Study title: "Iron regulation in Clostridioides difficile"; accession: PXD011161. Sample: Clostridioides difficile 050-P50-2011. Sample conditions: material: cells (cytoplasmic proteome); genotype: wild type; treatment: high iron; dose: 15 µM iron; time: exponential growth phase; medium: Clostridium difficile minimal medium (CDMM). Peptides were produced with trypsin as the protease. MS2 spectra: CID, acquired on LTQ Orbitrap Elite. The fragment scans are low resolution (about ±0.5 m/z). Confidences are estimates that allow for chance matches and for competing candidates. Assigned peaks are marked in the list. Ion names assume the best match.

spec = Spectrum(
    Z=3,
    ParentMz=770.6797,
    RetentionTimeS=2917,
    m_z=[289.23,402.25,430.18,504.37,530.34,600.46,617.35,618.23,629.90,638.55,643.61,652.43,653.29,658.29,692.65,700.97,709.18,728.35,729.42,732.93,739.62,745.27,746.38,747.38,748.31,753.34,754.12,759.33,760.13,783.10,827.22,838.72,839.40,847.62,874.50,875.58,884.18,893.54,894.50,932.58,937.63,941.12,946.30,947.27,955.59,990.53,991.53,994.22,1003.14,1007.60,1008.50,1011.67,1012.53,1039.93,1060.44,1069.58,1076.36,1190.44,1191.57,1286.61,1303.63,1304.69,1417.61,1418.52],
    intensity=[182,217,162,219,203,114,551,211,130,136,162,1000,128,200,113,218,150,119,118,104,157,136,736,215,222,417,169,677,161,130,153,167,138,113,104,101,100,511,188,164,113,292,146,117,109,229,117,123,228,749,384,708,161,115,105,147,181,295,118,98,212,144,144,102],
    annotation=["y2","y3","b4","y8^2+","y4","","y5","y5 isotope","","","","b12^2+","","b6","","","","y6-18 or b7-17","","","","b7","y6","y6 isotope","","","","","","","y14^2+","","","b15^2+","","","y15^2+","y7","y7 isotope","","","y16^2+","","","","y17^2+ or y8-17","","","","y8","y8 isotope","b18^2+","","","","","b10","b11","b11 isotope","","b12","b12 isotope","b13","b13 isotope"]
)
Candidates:
* TNDVNNSSDENINFESQINR (prob. 99%)
Formula: C92H144N30O40 | Theoretical neutral mass: 2309.0156 Da | Error: +0.7 ppm | Matched intensity: 61% | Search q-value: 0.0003 | Observed mass: 2309.017 Da